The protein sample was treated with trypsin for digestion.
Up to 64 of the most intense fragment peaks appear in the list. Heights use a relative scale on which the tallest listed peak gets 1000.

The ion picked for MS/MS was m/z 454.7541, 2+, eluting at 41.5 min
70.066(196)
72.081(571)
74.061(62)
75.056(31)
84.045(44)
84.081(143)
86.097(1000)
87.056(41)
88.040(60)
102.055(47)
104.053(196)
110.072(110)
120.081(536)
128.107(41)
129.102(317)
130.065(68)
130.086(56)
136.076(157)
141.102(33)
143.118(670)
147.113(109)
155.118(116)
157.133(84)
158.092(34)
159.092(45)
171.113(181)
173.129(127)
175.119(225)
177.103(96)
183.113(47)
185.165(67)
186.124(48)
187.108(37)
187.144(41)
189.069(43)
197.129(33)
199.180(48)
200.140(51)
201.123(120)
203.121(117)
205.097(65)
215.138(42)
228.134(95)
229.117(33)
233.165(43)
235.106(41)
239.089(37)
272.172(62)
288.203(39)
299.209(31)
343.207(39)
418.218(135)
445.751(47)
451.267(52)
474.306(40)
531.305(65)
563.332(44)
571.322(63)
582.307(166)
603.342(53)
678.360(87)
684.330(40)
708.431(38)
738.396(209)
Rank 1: GLGVYMLR
How sure: 30%
Competing matches: GIGVMYIR (30%)
Different peptides fit this precursor.
Interpreted peaks (top candidate): 72.081 = immonium V | 86.097 = immonium L/I | 104.053 = immonium M | 136.076 = immonium Y | 143.118 = a_2 | 158.092 = y_1-17 | 171.113 = b_2 | 175.119 = y_1 | 200.140 = a_3 | 228.134 = b_3 | 288.203 = y_2 | 445.751 = parent-18(2+) | 582.307 = y_4 | 738.396 = y_6